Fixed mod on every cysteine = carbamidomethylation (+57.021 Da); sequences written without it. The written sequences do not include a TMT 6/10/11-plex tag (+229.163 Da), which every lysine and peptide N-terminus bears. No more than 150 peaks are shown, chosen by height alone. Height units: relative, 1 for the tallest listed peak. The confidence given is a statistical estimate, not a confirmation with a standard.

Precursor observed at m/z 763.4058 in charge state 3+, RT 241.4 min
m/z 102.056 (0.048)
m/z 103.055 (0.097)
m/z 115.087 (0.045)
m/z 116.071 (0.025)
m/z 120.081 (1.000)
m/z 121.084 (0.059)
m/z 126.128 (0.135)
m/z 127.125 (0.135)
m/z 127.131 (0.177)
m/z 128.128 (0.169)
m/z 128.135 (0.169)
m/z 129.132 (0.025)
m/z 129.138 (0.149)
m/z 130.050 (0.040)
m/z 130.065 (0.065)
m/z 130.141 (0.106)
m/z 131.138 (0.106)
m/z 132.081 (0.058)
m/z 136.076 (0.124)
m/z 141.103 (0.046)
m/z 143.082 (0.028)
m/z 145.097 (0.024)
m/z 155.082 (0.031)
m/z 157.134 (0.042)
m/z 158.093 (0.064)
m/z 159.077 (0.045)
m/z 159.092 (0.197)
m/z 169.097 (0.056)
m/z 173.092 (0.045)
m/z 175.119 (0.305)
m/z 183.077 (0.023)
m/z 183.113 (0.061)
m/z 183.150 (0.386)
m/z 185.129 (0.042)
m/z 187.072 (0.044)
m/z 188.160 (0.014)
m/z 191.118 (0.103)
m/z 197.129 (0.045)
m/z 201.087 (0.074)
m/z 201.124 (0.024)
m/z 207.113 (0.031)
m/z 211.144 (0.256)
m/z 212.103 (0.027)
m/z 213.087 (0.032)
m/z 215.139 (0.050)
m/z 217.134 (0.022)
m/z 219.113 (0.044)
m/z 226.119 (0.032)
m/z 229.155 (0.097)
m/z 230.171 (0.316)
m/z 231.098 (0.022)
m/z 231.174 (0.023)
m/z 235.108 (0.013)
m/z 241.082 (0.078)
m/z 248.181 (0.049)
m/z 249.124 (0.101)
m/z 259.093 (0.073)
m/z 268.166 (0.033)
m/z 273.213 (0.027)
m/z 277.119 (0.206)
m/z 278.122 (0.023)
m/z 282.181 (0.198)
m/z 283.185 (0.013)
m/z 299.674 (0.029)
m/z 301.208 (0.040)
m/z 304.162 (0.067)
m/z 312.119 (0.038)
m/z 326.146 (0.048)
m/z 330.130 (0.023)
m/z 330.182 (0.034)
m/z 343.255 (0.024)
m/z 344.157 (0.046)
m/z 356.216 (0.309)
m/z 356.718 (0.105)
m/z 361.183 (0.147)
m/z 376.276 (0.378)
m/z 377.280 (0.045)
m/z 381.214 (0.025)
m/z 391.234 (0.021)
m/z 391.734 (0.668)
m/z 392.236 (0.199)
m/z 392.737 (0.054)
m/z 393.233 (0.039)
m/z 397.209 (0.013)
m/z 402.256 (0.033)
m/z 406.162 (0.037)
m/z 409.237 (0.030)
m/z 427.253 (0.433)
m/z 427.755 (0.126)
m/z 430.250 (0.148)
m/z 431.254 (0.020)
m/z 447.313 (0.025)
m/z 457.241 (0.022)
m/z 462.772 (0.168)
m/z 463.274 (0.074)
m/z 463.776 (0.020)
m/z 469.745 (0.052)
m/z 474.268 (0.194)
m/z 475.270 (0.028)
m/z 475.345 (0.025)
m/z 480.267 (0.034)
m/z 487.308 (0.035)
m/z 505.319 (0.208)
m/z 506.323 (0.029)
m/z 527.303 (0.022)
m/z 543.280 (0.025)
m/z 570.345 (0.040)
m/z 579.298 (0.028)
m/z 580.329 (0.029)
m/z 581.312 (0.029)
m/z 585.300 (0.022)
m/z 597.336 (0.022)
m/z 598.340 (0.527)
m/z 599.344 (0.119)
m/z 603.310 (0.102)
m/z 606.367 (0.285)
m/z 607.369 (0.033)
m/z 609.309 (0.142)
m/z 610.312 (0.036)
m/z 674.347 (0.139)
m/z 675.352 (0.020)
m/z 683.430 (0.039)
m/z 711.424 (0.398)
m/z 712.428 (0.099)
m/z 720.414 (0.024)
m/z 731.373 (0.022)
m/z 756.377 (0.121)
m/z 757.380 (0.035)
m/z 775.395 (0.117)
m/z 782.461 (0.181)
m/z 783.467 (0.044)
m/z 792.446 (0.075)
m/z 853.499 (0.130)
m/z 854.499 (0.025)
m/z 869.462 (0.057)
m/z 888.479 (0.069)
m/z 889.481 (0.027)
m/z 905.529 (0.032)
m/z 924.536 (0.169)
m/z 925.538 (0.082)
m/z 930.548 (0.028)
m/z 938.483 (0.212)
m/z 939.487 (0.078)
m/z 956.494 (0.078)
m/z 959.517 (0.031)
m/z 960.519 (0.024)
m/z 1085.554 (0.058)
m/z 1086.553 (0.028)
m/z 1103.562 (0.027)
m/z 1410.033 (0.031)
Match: AEPALAAAFEEALTAELGER - very high, 99%
PTMs: only the fixed ones; Calculated monoisotopic mass: 2287.1899 Da; Cleavages seen: 18 of 19; Protein match: Putative mitochondrial chaperone BCS1 (EMIHUDRAFT_369425, R1DYJ2); Residues: 368-387; Species: Emiliania huxleyi; Neutral mass: 2287.196 Da
Peak identities: 102.056 immonium E, 120.081 immonium F, 121.084 immonium F iso1, 126.128 tag reporter, 127.125 tag reporter, 127.131 tag reporter, 128.128 tag reporter, 128.135 tag reporter, 129.132 tag reporter, 129.138 tag reporter, 130.141 tag reporter, 131.138 tag reporter, 158.093 y1-NH3, 175.119 y1, 230.171 tag ion, 231.174 tag ion iso1, 273.213 a1, 282.181 PAL internal, 283.185 PAL internal iso1, 301.208 b1, 304.162 y2, 312.119 EEA-H2O internal, 330.130 EEA internal, 344.157 y3-NH3, 361.183 y3, 402.256 a2, 406.162 FEE internal, 430.250 b2, 431.254 b2 iso1, 457.241 y4-NH3, 474.268 y4, 475.270 y4 iso1, 480.267 y9 2+, 527.303 b3, 570.345 a4, 580.329 b4-H2O, 585.300 y5-H2O, 598.340 b4, 599.344 b4 iso1, 603.310 y5, 609.309 y11 2+, 674.347 y6, 675.352 y6 iso1, 683.430 a5, 711.424 b5, 712.428 b5 iso1, 775.395 y7, 782.461 b6, 783.467 b6 iso1, 853.499 b7, 854.499 b7 iso1, 888.479 y8, 889.481 y8 iso1, 924.536 b8, 925.538 b8 iso1, 959.517 y9, 960.519 y9 iso1

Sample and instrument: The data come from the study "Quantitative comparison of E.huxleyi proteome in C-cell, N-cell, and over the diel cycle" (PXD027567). Organism(s): Emiliania huxleyi. Cells sonicated in SDS buffer, FASP/on-filter tryptic digest, TMT labelling, C18 desalting; nanoLC (EASY-nLC 1000, C18, 4 h gradient) on Q Exactive HF. Peptides were generated by digestion with trypsin. The instrument was Q Exactive HF, and the fragmentation method was HCD.